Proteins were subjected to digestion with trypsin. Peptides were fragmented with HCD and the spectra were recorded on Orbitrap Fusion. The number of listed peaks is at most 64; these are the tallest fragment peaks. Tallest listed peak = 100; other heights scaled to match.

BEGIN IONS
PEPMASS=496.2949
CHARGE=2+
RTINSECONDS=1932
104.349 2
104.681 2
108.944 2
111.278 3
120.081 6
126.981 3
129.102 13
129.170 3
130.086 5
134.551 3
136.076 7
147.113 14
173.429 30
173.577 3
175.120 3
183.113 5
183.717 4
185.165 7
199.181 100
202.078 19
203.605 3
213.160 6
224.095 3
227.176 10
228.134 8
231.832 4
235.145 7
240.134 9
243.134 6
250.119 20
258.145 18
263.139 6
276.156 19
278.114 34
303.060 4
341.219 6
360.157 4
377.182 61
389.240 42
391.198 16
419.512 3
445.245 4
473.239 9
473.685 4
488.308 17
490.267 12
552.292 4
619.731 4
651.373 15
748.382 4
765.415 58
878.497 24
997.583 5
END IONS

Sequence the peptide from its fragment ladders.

With m/z 496.2949 and charge 2+, the precursor has a neutral mass of 990.575 Da.

With water plus a proton (19.018) as the starting point, the y ladder from the C-terminus reads:
y1 147.113: +128.095 = K
y2 276.156: +129.043 = E
y3 389.240: +113.084 = L/I
y4 488.308: +99.068 = V
y5 651.373: +163.065 = Y
y6 765.415: +114.042 = N
y7 878.497: +113.082 = L/I
What remains between the final y ion and the whole peptide (MH+)? 113.09 = L/I

b-ion ladder, read starting at the N-terminus, from a single proton (1.007):
b2 227.176: +226.169 = maybe L/I + L/I
b3 341.219: +114.043 = N

Assigned peptide IINYVIEK, theoretical mass 990.575 Da. The ladders do not distinguish L from I.

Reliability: 99%
Peaks accounted for: 147.113 y1, 276.156 y2, 389.240 y3, 488.308 y4, 651.373 y5, 765.415 y6, 878.497 y7, 227.176 b2, 341.219 b3, 129.102 y1-H2O, 130.086 y1-NH3, 258.145 y2-H2O, 748.382 y6-NH3, 199.181 a2, 185.165 VI-CO internal, 213.160 VI internal, 228.134 IN internal, 235.145 YV-CO internal, 243.134 IE internal, 250.119 NY-CO internal, 263.139 YV internal, 278.114 NY internal, 377.182 NYV internal, 391.198 INY internal, 490.267 INYV internal, 136.076 imm(Y)